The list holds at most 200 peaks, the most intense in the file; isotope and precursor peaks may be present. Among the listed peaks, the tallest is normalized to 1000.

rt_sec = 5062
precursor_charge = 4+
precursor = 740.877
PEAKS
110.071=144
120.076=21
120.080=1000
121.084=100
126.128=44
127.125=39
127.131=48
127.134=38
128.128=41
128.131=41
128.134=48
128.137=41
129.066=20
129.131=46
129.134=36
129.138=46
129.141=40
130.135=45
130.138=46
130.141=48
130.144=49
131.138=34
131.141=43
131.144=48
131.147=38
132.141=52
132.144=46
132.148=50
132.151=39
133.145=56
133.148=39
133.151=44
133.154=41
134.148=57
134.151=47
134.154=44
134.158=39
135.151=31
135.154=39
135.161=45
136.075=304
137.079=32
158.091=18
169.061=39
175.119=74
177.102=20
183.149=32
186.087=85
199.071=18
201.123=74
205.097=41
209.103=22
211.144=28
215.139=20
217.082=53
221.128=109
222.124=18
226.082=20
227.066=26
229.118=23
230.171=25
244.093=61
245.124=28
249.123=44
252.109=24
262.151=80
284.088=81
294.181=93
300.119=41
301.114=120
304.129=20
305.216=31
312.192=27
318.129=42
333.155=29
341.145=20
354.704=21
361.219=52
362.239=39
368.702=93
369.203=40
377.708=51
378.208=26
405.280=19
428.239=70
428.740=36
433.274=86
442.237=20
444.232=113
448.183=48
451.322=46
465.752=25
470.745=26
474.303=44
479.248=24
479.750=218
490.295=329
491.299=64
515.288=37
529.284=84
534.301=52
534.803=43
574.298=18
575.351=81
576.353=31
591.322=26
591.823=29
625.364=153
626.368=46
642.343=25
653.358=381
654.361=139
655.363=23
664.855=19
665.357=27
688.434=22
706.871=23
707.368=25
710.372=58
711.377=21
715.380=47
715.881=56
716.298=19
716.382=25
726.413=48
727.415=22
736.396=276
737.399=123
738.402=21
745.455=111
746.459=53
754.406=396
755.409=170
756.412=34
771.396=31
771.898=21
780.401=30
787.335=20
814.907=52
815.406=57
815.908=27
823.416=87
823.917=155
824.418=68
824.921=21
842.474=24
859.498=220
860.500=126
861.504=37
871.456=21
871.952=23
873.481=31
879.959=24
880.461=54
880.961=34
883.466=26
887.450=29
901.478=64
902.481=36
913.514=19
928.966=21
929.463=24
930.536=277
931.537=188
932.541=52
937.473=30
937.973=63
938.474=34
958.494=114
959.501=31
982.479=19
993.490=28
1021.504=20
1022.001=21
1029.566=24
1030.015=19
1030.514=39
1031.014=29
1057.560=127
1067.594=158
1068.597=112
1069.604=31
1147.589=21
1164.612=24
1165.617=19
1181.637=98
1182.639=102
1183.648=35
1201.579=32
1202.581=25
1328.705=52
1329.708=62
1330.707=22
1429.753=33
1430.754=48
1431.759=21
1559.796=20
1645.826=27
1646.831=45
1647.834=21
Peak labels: 175.119 is y1 +R | 262.151 is y2 +S | 361.219 is y3 +V | 474.303 is y4 +L | 575.351 is y5 +T | 688.434 is y6 +L | 745.455 is y7 +G | 859.498 is y8 +N | 930.536 is y9 +A | 1067.594 is y10 +H | 534.301 is y10 2+ | 1181.637 is y11 +N | 591.322 is y11 2+ | 1328.705 is y12 +F | 664.855 is y12 2+ | 1429.753 is y13 +T | 715.380 is y13 2+ | 1645.826 is y15 +SE | 823.416 is y15 2+ | 879.959 is y16 2+ +I | 937.473 is y17 2+ +D | 1030.015 is y19 2+ +GQ | 362.239 is b1 +(tmtpro)-G | 433.274 is b2 +A | 490.295 is b3 +G | 653.358 is b4 +Y | 754.406 is b5 +T | 901.478 is b6 +F | 958.494 is b7 +G | 1201.579 is b9 +QD | 158.091 is y1-NH3 | 245.124 is y2-NH3 | 842.474 is y8-NH3 | 913.514 is y9-NH3 | 1164.612 is y11-NH3 | 706.871 is y13-NH3 2+ | 814.907 is y15-NH3 2+ | 928.966 is y17-NH3 2+ | 1021.504 is y19-NH3 2+ | 736.396 is b5-H2O | 883.466 is b6-H2O | 405.280 is a2 | 625.364 is a4 | 726.413 is a5 | 873.481 is a6 | 129.066 is internal-AG | 177.102 is internal-FG-CO | 186.087 is internal-GQ | 199.071 is internal-SE-H2O | 201.123 is internal-IS | 205.097 is internal-FG | 209.103 is internal-HA | 215.139 is internal-LT | 217.082 is internal-SE | 221.128 is internal-TF-CO | 229.118 is internal-DI | 244.093 is internal-QD | 249.123 is internal-TF | 252.109 is internal-NH | 300.119 is internal-SET-H2O | 301.114 is internal-GQD | 318.129 is internal-SET | 333.155 is internal-FGQ | 448.183 is internal-FGQD | 110.071 is immonium H | 120.080 is immonium F | 136.075 is immonium Y | 305.216 is intact tag | 126.128 is reporter ion | 127.125 is reporter ion | 127.131 is reporter ion | 127.134 is reporter ion | 128.128 is reporter ion | 128.131 is reporter ion | 128.134 is reporter ion | 128.137 is reporter ion | 129.131 is reporter ion | 129.134 is reporter ion | 129.138 is reporter ion | 129.141 is reporter ion | 130.135 is reporter ion | 130.138 is reporter ion | 130.141 is reporter ion | 130.144 is reporter ion | 131.138 is reporter ion | 131.141 is reporter ion | 131.144 is reporter ion | 131.147 is reporter ion | 132.141 is reporter ion | 132.144 is reporter ion | 132.148 is reporter ion | 132.151 is reporter ion | 133.145 is reporter ion | 133.148 is reporter ion | 133.151 is reporter ion | 133.154 is reporter ion | 134.148 is reporter ion | 134.151 is reporter ion | 134.154 is reporter ion | 134.158 is reporter ion | 135.151 is reporter ion | 135.154 is reporter ion | 135.161 is reporter ion | 121.084 is immonium F isotope | 137.079 is immonium Y isotope | 491.299 is b3 isotope | 534.803 is y10 2+ isotope | 576.353 is y5 isotope | 591.823 is y11 2+ isotope | 626.368 is a4 isotope | 654.361 is b4 isotope | 655.363 is b4 2nd isotope | 665.357 is y12 2+ isotope | 707.368 is y13-NH3 2+ isotope | 715.881 is y13 2+ isotope | 716.382 is y13 2+ 2nd isotope | 727.415 is a5 isotope | 737.399 is b5-H2O isotope | 738.402 is b5-H2O 2nd isotope | 746.459 is y7 isotope | 755.409 is b5 isotope | 756.412 is b5 2nd isotope | 815.406 is y15-NH3 2+ isotope | 815.908 is y15-NH3 2+ 2nd isotope | 823.917 is y15 2+ isotope | 824.418 is y15 2+ 2nd isotope | 824.921 is y15 2+ 3rd isotope | 860.500 is y8 isotope | 861.504 is y8 2nd isotope | 880.461 is y16 2+ isotope | 880.961 is y16 2+ 2nd isotope | 902.481 is b6 isotope | 929.463 is y17-NH3 2+ isotope | 931.537 is y9 isotope | 932.541 is y9 2nd isotope | 937.973 is y17 2+ isotope | 938.474 is y17 2+ 2nd isotope | 959.501 is b7 isotope | 1022.001 is y19-NH3 2+ isotope | 1030.514 is y19 2+ isotope | 1031.014 is y19 2+ 2nd isotope | 1068.597 is y10 isotope | 1069.604 is y10 2nd isotope | 1165.617 is y11-NH3 isotope | 1182.639 is y11 isotope | 1183.648 is y11 2nd isotope | 1202.581 is b9 isotope | 1329.708 is y12 isotope | 1330.707 is y12 2nd isotope | 1430.754 is y13 isotope | 1431.759 is y13 2nd isotope | 1646.831 is y15 isotope | 1647.834 is y15 2nd isotope
What it could be:
* (tmtpro)-GAGYTFGQDISETFNHANGLTLVSR picked at isotope +1	probable
PTMs: a TMTpro tag on the N-terminus | Elemental formula: C124[13C]7H200N34[15N]2O42 | Calculated mass: 2958.4796 Da | Backbone bonds with an ion: 23 of 24 | Residues whose order the peaks leave open: S11-E12

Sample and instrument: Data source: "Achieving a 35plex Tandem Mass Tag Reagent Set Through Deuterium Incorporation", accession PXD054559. The sample is from Homo sapiens. Experimental condition: material: cells. The digest was prepared with trypsin. Peptides were fragmented with HCD.